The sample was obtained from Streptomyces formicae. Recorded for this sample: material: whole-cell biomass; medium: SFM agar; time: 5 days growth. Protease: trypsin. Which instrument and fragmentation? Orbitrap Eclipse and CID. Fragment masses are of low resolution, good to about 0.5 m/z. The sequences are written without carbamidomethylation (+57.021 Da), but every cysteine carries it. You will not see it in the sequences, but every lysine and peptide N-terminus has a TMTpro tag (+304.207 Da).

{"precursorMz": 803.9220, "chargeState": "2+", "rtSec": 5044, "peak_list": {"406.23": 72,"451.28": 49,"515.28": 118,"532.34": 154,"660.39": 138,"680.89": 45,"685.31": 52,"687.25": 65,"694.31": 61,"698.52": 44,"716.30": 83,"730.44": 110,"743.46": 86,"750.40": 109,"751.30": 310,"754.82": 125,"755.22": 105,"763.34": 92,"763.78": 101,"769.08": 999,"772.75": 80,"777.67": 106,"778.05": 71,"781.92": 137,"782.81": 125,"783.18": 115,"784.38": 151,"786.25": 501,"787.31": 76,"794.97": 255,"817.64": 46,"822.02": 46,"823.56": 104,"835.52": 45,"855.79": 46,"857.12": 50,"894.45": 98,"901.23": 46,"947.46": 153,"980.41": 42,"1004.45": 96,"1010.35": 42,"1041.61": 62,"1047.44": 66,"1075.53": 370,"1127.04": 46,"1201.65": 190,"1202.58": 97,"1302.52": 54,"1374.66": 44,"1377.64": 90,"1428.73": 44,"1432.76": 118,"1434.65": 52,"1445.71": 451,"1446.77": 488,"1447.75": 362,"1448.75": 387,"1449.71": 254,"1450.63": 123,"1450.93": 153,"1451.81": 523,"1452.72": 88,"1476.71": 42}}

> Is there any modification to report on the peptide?
None to report.

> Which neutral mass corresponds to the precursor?
1605.829 Da, the result of (m/z minus 1.00728) times 2.

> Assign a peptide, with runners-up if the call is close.
TCFAYGAPFLR 99%

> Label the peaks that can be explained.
{"y4": 532.34, "y6": 660.39, "y7": 823.56, "y8": 894.45, "y9": 1041.61, "y10": 1201.65, "b1": 406.23, "b4": 784.38, "b5": 947.46, "b6": 1004.45, "b7": 1075.53, "b10": 1432.76, "y4-17": 515.28, "a3": 685.31, "a7": 1047.44, "p-18^2": 794.97, "y10 M+1": 1202.58}

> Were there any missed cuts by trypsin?
No missed sites.

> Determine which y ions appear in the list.
y4, y6, y7, y8, y9 and y10.